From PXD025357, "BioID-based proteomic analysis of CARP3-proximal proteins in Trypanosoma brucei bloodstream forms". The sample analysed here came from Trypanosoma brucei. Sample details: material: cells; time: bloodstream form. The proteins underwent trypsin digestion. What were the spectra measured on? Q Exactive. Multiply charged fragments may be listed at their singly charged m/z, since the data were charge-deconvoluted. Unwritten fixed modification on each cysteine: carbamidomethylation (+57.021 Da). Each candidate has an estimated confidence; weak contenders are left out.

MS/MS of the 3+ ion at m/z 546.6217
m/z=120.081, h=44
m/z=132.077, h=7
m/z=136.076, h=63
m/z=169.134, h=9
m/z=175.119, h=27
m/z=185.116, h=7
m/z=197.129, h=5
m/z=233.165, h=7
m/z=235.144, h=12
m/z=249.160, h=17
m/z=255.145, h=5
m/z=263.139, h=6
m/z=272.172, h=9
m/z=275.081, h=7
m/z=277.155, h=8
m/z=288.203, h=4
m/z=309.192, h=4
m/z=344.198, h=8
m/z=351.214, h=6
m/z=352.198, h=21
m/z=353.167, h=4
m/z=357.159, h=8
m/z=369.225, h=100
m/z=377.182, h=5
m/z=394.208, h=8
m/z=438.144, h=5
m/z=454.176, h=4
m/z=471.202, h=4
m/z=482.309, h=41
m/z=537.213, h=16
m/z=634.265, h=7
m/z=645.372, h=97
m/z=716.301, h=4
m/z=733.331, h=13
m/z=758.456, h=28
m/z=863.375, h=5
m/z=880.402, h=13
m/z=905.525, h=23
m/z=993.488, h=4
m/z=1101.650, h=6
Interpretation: VYNCPVFIYIPPR (prob. 0.99)
Molecular formula: C79H116N18O18S; Monoisotopic mass: 1636.8436 Da; Error: -0.2 ppm; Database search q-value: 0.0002; From protein: Acetyl-CoA carboxylase, putative (Tb08.10K10.720, Q57YR7); Species: Trypanosoma brucei; Measured neutral mass: 1636.843 Da
Labelled peaks: 369.225 (y3), 645.372 (y5), 136.076 (Y immonium), 120.081 (F immonium), 482.309 (y4), 758.456 (y6), 175.119 (y1), 905.525 (y7), 352.198 (y3-NH3), 249.160 (internal IY-CO), 537.213 (b4), 733.331 (b6), 880.402 (b7), 235.144 (a2), 169.134 (internal PV-CO), 272.172 (y2), 344.198 (internal PVF), 277.155 (internal IY), 357.159 (internal CPV), 275.081 (internal NC), 185.116 (y3++), 634.265 (b5), 351.214 (y3-H2O), 1101.650 (y9), 263.139 (b2), 197.129 (internal PV), 377.182 (b3), 255.145 (y2-NH3), 863.375 (b7-NH3), 438.144 (internal YNC), 993.488 (b8), 716.301 (b6-NH3), 471.202 (internal NCPV)